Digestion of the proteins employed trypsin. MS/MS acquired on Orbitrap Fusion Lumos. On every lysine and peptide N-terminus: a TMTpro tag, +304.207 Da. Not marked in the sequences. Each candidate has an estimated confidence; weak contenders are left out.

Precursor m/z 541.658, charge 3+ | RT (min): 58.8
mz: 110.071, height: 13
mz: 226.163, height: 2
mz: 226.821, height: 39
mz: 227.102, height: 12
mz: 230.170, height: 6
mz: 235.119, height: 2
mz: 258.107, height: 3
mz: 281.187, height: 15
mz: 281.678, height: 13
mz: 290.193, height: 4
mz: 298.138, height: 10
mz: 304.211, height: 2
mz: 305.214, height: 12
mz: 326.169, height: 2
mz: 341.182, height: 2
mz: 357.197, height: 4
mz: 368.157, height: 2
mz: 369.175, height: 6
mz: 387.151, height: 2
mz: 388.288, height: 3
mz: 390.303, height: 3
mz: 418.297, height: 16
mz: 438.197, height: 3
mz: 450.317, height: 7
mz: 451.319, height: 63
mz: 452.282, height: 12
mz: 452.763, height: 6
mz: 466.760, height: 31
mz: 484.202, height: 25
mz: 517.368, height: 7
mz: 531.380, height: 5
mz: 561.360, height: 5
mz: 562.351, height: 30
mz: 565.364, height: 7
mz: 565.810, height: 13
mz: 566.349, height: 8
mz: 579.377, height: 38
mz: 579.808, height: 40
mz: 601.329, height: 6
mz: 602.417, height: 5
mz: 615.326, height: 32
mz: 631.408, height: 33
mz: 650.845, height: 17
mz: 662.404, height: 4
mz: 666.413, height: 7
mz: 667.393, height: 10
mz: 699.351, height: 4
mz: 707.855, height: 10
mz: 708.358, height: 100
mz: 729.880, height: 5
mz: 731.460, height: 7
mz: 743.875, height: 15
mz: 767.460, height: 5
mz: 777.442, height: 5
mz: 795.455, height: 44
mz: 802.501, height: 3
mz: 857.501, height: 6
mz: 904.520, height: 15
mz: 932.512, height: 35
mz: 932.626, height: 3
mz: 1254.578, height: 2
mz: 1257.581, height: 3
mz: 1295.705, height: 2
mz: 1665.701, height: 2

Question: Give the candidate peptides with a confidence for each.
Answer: IVNPEVTDK
Confidence in the match: secure
Close rivals: none in contention

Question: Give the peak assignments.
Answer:
y1^2 226.163
intact tag 305.214
a1 390.303
b1 418.297
y1 451.319
b2 517.368
y2 566.349
b3 631.408
y3 667.393
b5 857.501

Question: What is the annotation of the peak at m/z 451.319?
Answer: m/z 451.319 is due to y1, that is, the last residue (K), charge 1+.

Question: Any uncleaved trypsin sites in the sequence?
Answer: Zero.

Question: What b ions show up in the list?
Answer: b1, b2, b3 and b5.

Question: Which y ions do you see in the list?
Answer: y1, y2 and y3.